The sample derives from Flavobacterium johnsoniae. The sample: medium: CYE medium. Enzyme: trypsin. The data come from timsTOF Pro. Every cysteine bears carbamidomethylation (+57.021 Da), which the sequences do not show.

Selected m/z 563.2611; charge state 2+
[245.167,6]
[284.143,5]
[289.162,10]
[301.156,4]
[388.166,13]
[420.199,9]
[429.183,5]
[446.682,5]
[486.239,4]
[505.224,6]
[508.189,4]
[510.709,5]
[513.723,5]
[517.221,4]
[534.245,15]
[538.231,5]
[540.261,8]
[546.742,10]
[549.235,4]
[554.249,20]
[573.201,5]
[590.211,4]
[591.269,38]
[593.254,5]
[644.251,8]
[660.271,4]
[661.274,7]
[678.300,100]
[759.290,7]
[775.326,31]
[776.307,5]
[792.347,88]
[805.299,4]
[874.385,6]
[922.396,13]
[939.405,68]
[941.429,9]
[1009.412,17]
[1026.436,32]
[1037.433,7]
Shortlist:
#1 VSFNSGNMNR - firm
Formula: C45H72N16O16S
Calculated monoisotopic mass: 1124.5033 Da
Bond coverage: 8 of 9
Protein match: TonB-linked outer membrane protein, SusC/RagA family (SAMN05444388_102376, A0A1M5J463)
Organism: Flavobacterium johnsoniae
Peptide ends: one end was not made by the enzyme
Interpreted peaks:
y6: 678.300
y7: 792.347
y8: 939.405
y5: 591.269
y9: 1026.436
y7-NH3: 775.326
precursor-H2O 2+: 554.249
y9-NH3: 1009.412
y4: 534.245
y7-NH3 2+: 388.166
y8-NH3: 922.396
y2: 289.162
y3: 420.199
y6-NH3: 661.274
y9 2+: 513.723
y4-NH3: 517.221